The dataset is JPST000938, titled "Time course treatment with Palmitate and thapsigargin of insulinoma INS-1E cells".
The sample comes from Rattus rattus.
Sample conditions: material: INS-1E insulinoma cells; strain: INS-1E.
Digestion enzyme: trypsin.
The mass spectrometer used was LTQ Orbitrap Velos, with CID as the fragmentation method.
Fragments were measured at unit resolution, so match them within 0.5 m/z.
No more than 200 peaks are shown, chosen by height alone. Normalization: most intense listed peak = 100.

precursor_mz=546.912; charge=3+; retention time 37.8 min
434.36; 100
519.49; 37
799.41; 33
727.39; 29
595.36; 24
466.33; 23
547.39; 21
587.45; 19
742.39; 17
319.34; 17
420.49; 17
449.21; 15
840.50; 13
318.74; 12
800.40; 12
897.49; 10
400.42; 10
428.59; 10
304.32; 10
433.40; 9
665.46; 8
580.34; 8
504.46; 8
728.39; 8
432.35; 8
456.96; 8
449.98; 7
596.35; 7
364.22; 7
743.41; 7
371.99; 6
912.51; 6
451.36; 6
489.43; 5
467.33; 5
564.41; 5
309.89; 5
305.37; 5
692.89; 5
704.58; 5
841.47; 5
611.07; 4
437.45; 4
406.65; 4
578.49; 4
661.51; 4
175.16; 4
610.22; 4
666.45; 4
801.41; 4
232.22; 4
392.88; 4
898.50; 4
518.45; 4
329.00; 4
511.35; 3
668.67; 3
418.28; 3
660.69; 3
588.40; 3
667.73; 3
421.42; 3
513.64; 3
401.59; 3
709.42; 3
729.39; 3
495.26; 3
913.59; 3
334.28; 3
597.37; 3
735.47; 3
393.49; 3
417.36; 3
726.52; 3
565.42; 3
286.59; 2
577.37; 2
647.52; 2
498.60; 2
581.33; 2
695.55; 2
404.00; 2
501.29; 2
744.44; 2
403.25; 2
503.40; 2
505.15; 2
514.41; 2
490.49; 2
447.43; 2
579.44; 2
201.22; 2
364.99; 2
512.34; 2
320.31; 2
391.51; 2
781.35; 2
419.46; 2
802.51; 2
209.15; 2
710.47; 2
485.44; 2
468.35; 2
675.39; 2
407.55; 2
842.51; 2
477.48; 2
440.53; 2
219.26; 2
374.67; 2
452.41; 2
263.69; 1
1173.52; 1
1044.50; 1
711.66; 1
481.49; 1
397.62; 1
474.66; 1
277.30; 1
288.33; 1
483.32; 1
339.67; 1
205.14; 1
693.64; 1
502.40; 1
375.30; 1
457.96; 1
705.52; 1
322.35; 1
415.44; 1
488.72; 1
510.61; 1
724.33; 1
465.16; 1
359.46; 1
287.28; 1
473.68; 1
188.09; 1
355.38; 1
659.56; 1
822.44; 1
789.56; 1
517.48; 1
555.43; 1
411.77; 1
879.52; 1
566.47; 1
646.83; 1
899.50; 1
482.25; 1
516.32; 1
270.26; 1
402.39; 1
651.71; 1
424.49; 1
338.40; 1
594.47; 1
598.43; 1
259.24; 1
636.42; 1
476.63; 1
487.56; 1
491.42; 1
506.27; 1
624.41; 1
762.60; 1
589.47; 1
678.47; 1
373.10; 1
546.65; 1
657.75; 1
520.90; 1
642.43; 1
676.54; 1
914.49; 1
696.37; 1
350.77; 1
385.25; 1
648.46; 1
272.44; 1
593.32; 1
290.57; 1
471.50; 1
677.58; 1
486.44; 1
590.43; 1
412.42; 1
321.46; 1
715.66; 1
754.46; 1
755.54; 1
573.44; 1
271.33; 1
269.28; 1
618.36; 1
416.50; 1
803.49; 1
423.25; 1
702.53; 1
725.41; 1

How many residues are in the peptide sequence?
Its length is 11 residues.

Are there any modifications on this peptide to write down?
Yes. To report: an iTRAQ 8-plex tag on the N-terminus, carbamidomethylation on C2, oxidation on M3 and oxidation on M6.

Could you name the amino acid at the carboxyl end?
It is arginine (R).

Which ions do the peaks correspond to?
175.16 y1 +R, 232.22 y2 +G, 319.34 y3 +S, 466.33 y4 +F, 595.36 y5 +E, 742.39 y6 +M(+15.99), 799.41 y7 +G, 400.42 y7(2+), 912.51 y8 +L, 580.34 b2 +(+304.21)-DC(+57.02), 727.39 b3 +M(+15.99), 840.50 b4 +L, 897.49 b5 +G, 587.45 b7(2+) +M(+15.99)E, 449.21 b5(2+) or y4-17, 467.33 y4 iso1, 581.33 b2 iso1, 596.35 y5 iso1, 728.39 b3 iso1, 743.41 y6 iso1, 800.40 y7 iso1, 841.47 b4 iso1, 898.50 b5 iso1, 913.59 y8 iso1

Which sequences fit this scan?
(+304.21)-DC(+57.02)M(+15.99)LGM(+15.99)EFSGR
ID confidence: 0.99
Other possibilities: none close